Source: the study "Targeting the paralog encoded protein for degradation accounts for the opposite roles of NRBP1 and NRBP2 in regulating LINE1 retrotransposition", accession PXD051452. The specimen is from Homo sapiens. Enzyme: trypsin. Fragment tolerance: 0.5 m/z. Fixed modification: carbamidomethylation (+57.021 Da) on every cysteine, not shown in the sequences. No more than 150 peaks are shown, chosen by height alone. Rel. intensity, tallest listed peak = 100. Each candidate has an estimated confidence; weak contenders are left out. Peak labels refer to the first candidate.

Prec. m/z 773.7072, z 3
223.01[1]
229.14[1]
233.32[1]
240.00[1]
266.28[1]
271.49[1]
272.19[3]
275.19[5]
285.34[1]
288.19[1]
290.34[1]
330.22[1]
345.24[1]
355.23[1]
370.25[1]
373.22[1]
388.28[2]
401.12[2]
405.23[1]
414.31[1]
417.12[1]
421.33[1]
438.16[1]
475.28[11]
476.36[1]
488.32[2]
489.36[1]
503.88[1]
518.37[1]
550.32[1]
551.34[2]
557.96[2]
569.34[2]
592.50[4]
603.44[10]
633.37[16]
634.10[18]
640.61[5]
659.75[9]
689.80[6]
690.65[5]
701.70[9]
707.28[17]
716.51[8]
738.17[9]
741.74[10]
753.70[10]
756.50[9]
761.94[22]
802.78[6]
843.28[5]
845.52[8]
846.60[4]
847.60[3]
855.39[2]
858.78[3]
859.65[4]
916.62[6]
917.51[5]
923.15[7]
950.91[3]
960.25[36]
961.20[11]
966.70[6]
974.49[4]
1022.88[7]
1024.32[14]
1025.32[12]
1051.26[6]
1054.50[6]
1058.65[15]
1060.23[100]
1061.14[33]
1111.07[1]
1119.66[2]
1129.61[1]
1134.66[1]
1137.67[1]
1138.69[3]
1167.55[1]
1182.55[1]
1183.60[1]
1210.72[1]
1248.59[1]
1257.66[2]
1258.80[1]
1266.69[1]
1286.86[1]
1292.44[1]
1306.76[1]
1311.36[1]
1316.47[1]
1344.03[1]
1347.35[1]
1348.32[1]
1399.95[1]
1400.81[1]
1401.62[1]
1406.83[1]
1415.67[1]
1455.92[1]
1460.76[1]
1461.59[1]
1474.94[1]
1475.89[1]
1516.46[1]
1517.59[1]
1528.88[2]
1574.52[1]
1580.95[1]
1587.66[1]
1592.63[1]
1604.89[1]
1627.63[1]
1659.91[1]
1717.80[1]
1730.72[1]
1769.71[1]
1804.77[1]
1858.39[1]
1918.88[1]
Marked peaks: 275.19 is y3 +AGK, 475.28 is y5 +VT, 603.44 is y6 +Q, 716.51 is y7 +L, 845.52 is y8 +E, 974.49 is y9 +E, 633.37 is y11^2+ +KY, 960.25 is y16^2+, 640.61 is y16^3+, 1024.32 is y17^2+ +E, 1060.23 is y18^2+ +A, 707.28 is y18^3+, 272.19 is b3 +AEA, 1054.50 is b9, 738.17 is b12^2+ +KYE, 923.15 is b15^2+ +ELQ, 1022.88 is b17^2+ +VT, 1058.65 is b18^2+ +A, 1051.26 is y18-18^2+, 476.36 is y5 iso1, 846.60 is y8 iso1
Suggested sequence: AEAEAW[Trp->Kynurenin]YQTKYEELQVTAGK (favoured)